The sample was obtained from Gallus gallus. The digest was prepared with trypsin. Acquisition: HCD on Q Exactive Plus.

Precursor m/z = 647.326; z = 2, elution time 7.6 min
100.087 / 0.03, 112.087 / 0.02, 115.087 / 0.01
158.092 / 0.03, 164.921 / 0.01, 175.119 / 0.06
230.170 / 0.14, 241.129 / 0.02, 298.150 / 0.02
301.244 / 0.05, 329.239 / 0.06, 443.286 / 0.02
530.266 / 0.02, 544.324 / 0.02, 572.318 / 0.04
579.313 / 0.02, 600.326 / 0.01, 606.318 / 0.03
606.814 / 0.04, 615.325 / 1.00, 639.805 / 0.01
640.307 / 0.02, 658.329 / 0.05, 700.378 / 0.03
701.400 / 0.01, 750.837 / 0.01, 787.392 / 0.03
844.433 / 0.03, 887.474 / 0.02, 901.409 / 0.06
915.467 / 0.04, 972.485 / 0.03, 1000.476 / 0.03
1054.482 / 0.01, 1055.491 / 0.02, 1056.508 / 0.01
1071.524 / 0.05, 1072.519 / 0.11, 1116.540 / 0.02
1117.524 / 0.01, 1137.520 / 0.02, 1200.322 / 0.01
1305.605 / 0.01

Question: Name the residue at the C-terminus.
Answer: R, that is, arginine.

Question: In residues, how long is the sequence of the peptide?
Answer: Its length is 10 residues.

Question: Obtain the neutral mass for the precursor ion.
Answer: Using (m/z − 1.00728) × 2, the mass is 1292.637 Da.

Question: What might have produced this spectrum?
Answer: (+229.16)-VNEQSGAGM(+15.99)R
Confidence in the match: 99%

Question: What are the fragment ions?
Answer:
112.087  Imm-R-NH3
158.092  y(1)-NH3
175.119  y(1)
230.170  tag ion
301.244  a(1)
329.239  b(1)
443.286  b(2)
530.266  y(6)-CH4SO
544.324  a(3)
572.318  b(3)
615.325  precursor-CH4SO(2+)
700.378  b(4)
844.433  b(6)
887.474  a(7)
901.409  y(9)-CH4SO
915.467  b(7)
972.485  b(8)

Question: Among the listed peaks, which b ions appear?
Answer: b1, b2, b3, b4, b6, b7 and b8.

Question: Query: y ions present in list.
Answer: y1.